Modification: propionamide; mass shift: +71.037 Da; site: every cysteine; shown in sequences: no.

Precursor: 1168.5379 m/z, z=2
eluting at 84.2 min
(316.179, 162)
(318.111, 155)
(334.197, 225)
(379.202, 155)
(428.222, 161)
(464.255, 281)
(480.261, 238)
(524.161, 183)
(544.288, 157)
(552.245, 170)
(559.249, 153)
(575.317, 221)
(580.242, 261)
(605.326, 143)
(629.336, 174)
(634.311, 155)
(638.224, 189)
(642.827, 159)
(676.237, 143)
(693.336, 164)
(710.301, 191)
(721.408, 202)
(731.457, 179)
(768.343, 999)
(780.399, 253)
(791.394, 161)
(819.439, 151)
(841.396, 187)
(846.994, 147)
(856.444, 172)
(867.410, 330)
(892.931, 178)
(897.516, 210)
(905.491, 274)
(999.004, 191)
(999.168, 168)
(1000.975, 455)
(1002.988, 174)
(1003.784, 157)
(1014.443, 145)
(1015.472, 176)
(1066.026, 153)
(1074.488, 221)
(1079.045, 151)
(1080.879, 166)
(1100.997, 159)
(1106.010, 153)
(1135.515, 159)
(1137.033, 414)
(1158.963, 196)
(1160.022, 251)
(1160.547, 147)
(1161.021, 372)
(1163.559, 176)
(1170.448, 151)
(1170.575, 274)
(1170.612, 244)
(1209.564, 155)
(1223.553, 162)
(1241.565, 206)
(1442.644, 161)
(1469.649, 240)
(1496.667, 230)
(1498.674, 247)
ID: STM(ox)PFLFCNINNVCNFASR
Confidence in the match: very strong
Modified residues: oxidation on M3
Chemical formula: C101H154N28O30S3
Precursor mass error: +2.8 ppm
Share of listed intensity explained: 28%
Bonds covered: 8 of 18
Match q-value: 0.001
Protein's organism: Homo sapiens
Order not fixed by the main ion series: S1-T2, P4-F5, L6-F7, N9-I10, C14-R19
Fragment matches:
(316.179, 162) "none"
(318.111, 155) "b3-H2O"
(334.197, 225) "none"
(379.202, 155) "none"
(428.222, 161) "none"
(464.255, 281) "none"
(480.261, 238) "none"
(524.161, 183) "none"
(544.288, 157) "none"
(552.245, 170) "a5"
(559.249, 153) "none"
(575.317, 221) "none"
(580.242, 261) "b5"
(605.326, 143) "none"
(629.336, 174) "none"
(634.311, 155) "none"
(638.224, 189) "none"
(642.827, 159) "none"
(676.237, 143) "none"
(693.336, 164) "none"
(710.301, 191) "none"
(721.408, 202) "none"
(731.457, 179) "none"
(768.343, 999) "y6"
(780.399, 253) "none"
(791.394, 161) "none"
(819.439, 151) "none"
(841.396, 187) "none"
(846.994, 147) "none"
(856.444, 172) "none"
(867.410, 330) "y7"
(892.931, 178) "none"
(897.516, 210) "none"
(905.491, 274) "none"
(999.004, 191) "none"
(999.168, 168) "none"
(1000.975, 455) "y16²⁺"
(1002.988, 174) "none"
(1003.784, 157) "none"
(1014.443, 145) "b8"
(1015.472, 176) "none"
(1066.026, 153) "none"
(1074.488, 221) "y17²⁺"
(1079.045, 151) "none"
(1080.879, 166) "none"
(1100.997, 159) "none"
(1106.010, 153) "none"
(1135.515, 159) "none"
(1137.033, 414) "none"
(1158.963, 196) "none"
(1160.022, 251) "p-NH3²⁺"
(1160.547, 147) "none"
(1161.021, 372) "none"
(1163.559, 176) "none"
(1170.448, 151) "none"
(1170.575, 274) "none"
(1170.612, 244) "none"
(1209.564, 155) "none"
(1223.553, 162) "b10-H2O"
(1241.565, 206) "b10"
(1442.644, 161) "none"
(1469.649, 240) "b12"
(1496.667, 230) "y12"
(1498.674, 247) "none"

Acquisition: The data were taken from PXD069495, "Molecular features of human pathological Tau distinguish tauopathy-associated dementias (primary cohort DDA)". The specimen is from Homo sapiens. Experimental condition: material: cerebral cortex; clinical group: chronic traumatic encephalopathy; extract: sarkosyl-insoluble fraction. Protein digestion was performed with trypsin. Measured on timsTOF Pro.